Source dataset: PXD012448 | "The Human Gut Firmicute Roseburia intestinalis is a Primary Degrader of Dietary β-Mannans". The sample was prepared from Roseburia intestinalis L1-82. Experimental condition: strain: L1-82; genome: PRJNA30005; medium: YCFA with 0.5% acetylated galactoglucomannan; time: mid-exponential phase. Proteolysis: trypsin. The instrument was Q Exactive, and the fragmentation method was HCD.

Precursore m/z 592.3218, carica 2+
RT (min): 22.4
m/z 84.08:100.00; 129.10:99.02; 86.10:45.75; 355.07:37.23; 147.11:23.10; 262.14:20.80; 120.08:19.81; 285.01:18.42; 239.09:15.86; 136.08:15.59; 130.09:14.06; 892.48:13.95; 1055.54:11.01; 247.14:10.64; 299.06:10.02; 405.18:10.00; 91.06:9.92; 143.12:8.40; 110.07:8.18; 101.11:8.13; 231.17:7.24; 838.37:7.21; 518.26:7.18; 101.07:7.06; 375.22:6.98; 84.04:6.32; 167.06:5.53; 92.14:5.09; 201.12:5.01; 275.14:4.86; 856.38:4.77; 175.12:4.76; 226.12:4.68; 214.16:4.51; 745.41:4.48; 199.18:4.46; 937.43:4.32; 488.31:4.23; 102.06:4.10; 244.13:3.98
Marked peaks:
147.11	y1 +K
262.14	y2 +D
375.22	y3 +I
488.31	y4 +L
745.41	y6 +EQ
892.48	y7 +F
1055.54	y8 +Y
129.10	y1-H2O
130.09	y1-NH3
244.13	y2-H2O
275.14	b2-NH3
101.11	a1
405.18	int. FEQ
518.26	int. FEQL
84.04	E-H2O immonium
84.08	K-NH3 immonium
86.10	L/I immonium
101.07	Q immonium
102.06	E immonium
120.08	F immonium
136.08	Y immonium
Leading candidate: KYFEQLIDK (prob. 99%)
PTMs: none; Chemical formula: C56H86N12O16; Monoisotopic mass: 1182.6285 Da; Precursor mass error: +0.5 ppm; Matched intensity: 71%